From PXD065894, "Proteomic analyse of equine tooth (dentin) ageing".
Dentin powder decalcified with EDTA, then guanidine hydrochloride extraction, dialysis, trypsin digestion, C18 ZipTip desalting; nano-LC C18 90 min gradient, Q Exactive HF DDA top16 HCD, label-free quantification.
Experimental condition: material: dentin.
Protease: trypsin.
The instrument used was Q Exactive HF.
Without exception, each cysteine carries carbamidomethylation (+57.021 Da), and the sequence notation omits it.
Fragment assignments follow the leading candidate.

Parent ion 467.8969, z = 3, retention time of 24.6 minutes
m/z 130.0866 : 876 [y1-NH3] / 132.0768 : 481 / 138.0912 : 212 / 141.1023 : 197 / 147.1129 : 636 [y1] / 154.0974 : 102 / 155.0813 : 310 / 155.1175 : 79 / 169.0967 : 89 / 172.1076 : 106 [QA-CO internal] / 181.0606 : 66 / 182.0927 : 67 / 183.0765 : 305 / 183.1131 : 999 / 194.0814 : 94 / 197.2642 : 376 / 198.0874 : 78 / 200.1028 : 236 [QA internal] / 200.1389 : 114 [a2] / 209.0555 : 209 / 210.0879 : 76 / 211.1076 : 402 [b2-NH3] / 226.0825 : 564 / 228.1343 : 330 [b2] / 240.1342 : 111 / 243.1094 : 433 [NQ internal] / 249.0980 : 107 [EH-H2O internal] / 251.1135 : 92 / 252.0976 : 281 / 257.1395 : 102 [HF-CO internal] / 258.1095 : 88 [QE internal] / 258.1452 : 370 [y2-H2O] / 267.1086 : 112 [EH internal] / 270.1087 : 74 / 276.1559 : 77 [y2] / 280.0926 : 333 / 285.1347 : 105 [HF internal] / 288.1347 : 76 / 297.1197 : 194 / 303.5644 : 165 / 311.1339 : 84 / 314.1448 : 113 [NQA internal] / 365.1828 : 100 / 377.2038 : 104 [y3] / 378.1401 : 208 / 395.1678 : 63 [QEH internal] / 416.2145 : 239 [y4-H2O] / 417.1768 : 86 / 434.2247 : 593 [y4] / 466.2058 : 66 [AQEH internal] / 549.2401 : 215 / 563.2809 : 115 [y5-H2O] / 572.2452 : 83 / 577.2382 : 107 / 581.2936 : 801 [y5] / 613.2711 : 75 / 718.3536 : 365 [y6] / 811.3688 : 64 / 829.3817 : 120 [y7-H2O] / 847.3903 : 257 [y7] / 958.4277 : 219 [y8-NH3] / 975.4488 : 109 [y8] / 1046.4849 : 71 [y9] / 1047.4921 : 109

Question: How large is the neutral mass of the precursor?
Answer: Subtract 1.00728 from the m/z and multiply the result by 3: 1400.669 Da.

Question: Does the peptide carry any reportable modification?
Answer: No, none to report.

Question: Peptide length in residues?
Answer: Residues: 12.

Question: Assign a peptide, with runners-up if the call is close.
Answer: LNQAQEHFGTEK (very strong)

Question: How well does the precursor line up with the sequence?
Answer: By calculation the m/z is 467.8968, which means an error of +0.3 ppm.

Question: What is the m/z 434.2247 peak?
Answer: m/z 434.2247: y4, the last 4 residues (GTEK), charge 1+.

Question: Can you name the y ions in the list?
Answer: y1, y2, y3, y4, y5, y6, y7, y8 and y9.